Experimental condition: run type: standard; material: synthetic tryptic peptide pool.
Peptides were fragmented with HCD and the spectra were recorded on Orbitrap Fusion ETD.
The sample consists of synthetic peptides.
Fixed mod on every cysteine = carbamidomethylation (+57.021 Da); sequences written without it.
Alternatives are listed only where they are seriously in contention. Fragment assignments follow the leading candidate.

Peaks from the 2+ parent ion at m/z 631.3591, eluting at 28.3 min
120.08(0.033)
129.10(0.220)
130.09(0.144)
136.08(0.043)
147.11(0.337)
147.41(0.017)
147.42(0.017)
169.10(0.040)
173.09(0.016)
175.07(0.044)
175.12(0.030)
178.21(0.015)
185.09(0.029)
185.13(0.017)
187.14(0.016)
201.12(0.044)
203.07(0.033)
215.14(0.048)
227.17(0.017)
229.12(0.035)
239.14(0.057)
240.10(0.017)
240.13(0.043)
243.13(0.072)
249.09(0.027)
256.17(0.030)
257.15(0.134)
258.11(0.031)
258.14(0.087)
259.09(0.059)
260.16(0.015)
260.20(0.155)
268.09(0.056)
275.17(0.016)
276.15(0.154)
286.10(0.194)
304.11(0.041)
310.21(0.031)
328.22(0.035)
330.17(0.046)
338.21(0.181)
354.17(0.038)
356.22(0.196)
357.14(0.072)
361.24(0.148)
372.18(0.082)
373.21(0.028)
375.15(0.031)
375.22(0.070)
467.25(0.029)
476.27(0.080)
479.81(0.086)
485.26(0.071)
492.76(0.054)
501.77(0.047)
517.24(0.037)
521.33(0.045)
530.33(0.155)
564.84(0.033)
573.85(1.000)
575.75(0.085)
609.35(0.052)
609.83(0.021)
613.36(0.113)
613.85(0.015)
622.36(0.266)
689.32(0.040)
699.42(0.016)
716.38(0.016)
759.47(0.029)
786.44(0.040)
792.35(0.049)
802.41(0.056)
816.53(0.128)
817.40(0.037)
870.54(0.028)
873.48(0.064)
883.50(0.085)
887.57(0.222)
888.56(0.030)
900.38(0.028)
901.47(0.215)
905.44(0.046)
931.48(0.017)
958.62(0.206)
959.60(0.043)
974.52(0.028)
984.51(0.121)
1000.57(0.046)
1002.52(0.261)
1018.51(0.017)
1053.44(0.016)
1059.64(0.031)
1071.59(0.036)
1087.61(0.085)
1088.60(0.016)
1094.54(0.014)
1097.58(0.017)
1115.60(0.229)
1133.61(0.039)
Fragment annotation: 129.10 y(1)-H2O; 130.09 y(1)-NH3; 147.11 y(1); 173.09 int. TA; 175.07 a(2); 187.14 int. TL-CO; 201.12 int. VT; 203.07 b(2); 215.14 int. TL; 260.20 y(2); 286.10 b(3)-H2O; 304.11 b(3); 357.14 b(4)-H2O; 361.24 y(3); 375.15 b(4); 479.81 y(9)^2+; 492.76 b(10)-H2O^2+; 501.77 b(10)^2+; 521.33 y(10)-H2O^2+; 530.33 y(10)^2+; 564.84 y(11)-H2O^2+; 573.85 y(11)^2+; 622.36 precursor-H2O^2+; 689.32 b(7); 802.41 b(8); 816.53 y(7); 870.54 y(8)-NH3; 873.48 a(9); 887.57 y(8); 888.56 y(8) iso1; 901.47 b(9); 974.52 a(10); 984.51 b(10)-H2O; 1002.52 b(10); 1059.64 y(10); 1087.61 a(11); 1088.60 a(11) iso1; 1097.58 b(11)-H2O; 1115.60 b(11)
Call: DSTAASRLVTLK
Conf.: 99%
Chemical formula: C53H96N16O19 | Calculated mass: 1260.7038 Da | Bond coverage: 10 of 11